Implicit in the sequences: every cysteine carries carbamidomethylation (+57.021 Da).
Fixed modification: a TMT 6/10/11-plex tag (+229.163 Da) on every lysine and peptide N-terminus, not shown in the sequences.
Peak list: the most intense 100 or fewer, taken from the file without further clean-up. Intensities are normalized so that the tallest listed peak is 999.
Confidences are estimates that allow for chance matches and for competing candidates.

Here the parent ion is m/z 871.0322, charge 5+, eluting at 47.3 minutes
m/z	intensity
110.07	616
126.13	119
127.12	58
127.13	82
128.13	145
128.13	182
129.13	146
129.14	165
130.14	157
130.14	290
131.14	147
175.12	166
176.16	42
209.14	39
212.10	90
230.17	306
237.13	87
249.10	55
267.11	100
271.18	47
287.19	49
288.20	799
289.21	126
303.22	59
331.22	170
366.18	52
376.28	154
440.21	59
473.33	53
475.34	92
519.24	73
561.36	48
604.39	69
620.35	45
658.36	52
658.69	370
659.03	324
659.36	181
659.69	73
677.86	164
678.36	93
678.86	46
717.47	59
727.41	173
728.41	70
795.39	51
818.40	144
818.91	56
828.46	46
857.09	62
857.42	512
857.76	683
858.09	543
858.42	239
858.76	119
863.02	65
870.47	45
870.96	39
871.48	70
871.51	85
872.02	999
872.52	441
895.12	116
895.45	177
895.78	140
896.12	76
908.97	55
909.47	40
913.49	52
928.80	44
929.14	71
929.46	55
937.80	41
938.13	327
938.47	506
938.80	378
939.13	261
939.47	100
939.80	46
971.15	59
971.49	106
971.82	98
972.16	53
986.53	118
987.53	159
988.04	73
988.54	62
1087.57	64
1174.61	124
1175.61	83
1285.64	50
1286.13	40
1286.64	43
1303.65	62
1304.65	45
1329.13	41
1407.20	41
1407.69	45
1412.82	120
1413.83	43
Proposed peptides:
1. CEVTYKDKFDSCSFDLEVHESTGTTPNIDIR (0.90)
Chemical formula: C180[13C]12H299N44[15N]3O63S2 | Theoretical neutral mass: 4350.1393 Da | Matched intensity: 74% | Bonds covered: 15 of 30 | Protein's organism: Mus musculus
Peaks accounted for: 175.12 y1, 288.20 y2, 727.41 y6, 828.46 y7, 986.53 y9, 1087.57 y10, 1174.61 y11, 1303.65 y12, 519.24 b2, 677.86 b7^2, 987.53 b10^2, 658.69 b10^3, 1285.64 b15^2, 857.42 b15^3, 895.12 b16^3, 938.13 b17^3, 971.15 b18^3, 271.18 y2-NH3, 209.14 int. VH-CO, 212.10 int. PN, 237.13 int. VH, 249.10 int. HE-H2O, 267.11 int. HE, 366.18 int. EVH, 440.21 int. PNID, 110.07 immonium H, 230.17 whole tag, 126.13 reporter ion, 127.12 reporter ion, 127.13 reporter ion, 128.13 reporter ion, 128.13 reporter ion, 129.13 reporter ion, 129.14 reporter ion, 130.14 reporter ion, 130.14 reporter ion, 131.14 reporter ion, 289.21 y2 M+1, 659.03 b10^3 M+1, 659.36 b10^3 M+2, 659.69 b10^3 M+3, 678.36 b7^2 M+1, 678.86 b7^2 M+2, 728.41 y6 M+1, 857.76 b15^3 M+1, 858.09 b15^3 M+2, 858.42 b15^3 M+3, 895.45 b16^3 M+1, 895.78 b16^3 M+2, 896.12 b16^3 M+3, 938.47 b17^3 M+1, 938.80 b17^3 M+2, 939.13 b17^3 M+3, 971.49 b18^3 M+1, 971.82 b18^3 M+2, 972.16 b18^3 M+3, 988.04 b10^2 M+1, 988.54 b10^2 M+2, 1175.61 y11 M+1, 1286.13 b15^2 M+1, 1286.64 b15^2 M+2, 1304.65 y12 M+1
Likely interfering peptide: TPVQEEIIEVK, 2+, precursor 872.02. Ions: 376.28 y1, 475.34 y2, 604.39 y3, 717.47 y4, 913.49 b6, 1412.82 y10

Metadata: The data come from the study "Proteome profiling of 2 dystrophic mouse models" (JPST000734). The material is from Mus musculus. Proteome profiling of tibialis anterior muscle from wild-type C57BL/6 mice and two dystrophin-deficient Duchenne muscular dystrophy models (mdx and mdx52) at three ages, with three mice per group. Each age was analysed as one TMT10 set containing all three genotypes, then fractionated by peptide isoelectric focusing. Conditions of this sample: strain: C57BL/6 background; material: tibialis anterior muscle; health: mixed: healthy and Duchenne muscular dystrophy models; time: 80 weeks of age; multiplexed genotypes: wild type, mdx, mdx52 (3 mice each); fraction: IEF fraction 38. Enzyme used for proteolysis: trypsin. Run on Q Exactive, fragmented with HCD.